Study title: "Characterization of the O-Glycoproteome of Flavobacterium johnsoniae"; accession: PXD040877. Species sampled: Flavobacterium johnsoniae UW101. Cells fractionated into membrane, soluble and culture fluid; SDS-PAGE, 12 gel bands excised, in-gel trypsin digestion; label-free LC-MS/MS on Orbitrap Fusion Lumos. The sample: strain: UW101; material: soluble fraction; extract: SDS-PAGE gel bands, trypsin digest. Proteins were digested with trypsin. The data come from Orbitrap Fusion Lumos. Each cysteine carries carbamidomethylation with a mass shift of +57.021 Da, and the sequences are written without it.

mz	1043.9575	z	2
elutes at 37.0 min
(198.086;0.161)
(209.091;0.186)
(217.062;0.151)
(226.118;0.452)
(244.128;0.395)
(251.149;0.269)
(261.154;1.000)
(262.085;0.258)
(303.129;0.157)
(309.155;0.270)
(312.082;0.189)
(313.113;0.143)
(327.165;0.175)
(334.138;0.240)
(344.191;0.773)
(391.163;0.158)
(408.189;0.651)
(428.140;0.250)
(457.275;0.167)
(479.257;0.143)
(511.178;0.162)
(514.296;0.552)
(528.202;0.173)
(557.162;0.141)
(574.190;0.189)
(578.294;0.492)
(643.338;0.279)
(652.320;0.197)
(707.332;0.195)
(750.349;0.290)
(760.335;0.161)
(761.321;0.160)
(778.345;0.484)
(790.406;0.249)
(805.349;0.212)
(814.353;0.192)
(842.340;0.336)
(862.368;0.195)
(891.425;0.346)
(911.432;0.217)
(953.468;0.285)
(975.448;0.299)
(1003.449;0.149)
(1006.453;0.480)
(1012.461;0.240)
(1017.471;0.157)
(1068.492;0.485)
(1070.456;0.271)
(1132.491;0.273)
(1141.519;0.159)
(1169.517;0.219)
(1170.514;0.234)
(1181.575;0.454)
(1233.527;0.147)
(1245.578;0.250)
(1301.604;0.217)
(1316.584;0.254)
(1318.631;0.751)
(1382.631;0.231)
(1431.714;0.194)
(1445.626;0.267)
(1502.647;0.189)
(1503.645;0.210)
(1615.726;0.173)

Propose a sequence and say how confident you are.
* SDGANM[Oxidation]LHLDYFEGLM[Oxidation]NK, probability 99%

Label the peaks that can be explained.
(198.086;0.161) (unknown)
(209.091;0.186) (unknown)
(217.062;0.151) (unknown)
(226.118;0.452) (unknown)
(244.128;0.395) (y2-NH3)
(251.149;0.269) (unknown)
(261.154;1.000) (y2)
(262.085;0.258) (unknown)
(303.129;0.157) (unknown)
(309.155;0.270) (unknown)
(312.082;0.189) (unknown)
(313.113;0.143) (b4-H2O)
(327.165;0.175) (unknown)
(334.138;0.240) (internal FEG)
(344.191;0.773) (y3-CH4SO)
(391.163;0.158) (y3-NH3)
(408.189;0.651) (y3)
(428.140;0.250) (b5-NH3)
(457.275;0.167) (y4-CH4SO)
(479.257;0.143) (internal LHLD)
(511.178;0.162) (unknown)
(514.296;0.552) (y5-CH4SO)
(528.202;0.173) (b6-CH4SO)
(557.162;0.141) (unknown)
(574.190;0.189) (b6-H2O)
(578.294;0.492) (y5)
(643.338;0.279) (y6-CH4SO)
(652.320;0.197) (unknown)
(707.332;0.195) (y6)
(750.349;0.290) (unknown)
(760.335;0.161) (unknown)
(761.321;0.160) (unknown)
(778.345;0.484) (b8-CH4SO)
(790.406;0.249) (y7-CH4SO)
(805.349;0.212) (unknown)
(814.353;0.192) (unknown)
(842.340;0.336) (b8)
(862.368;0.195) (unknown)
(891.425;0.346) (b9-CH4SO)
(911.432;0.217) (unknown)
(953.468;0.285) (y8-CH4SO)
(975.448;0.299) (unknown)
(1003.449;0.149) (unknown)
(1006.453;0.480) (b10-CH4SO)
(1012.461;0.240) (unknown)
(1017.471;0.157) (y8)
(1068.492;0.485) (y9-CH4SO)
(1070.456;0.271) (b10)
(1132.491;0.273) (y9)
(1141.519;0.159) (unknown)
(1169.517;0.219) (b11-CH4SO)
(1170.514;0.234) (b11-CH4SO isotope)
(1181.575;0.454) (y10-CH4SO)
(1233.527;0.147) (b11)
(1245.578;0.250) (y10)
(1301.604;0.217) (unknown)
(1316.584;0.254) (b12-CH4SO)
(1318.631;0.751) (y11-CH4SO)
(1382.631;0.231) (y11)
(1431.714;0.194) (y12-CH4SO)
(1445.626;0.267) (b13-CH4SO)
(1502.647;0.189) (b14-CH4SO)
(1503.645;0.210) (b14-CH4SO isotope)
(1615.726;0.173) (b15-CH4SO)

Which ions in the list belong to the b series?
b8, b10 and b11.

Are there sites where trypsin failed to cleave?
Missed sites: 0.

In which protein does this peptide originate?
3-deoxy-8-phosphooctulonate synthase (Fjoh_3513, A5FE37), residues 255 to 272.

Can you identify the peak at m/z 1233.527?
The m/z 1233.527 peak is b11, meaning the first 11 residues (SDGANMLHLDY), charge 1+.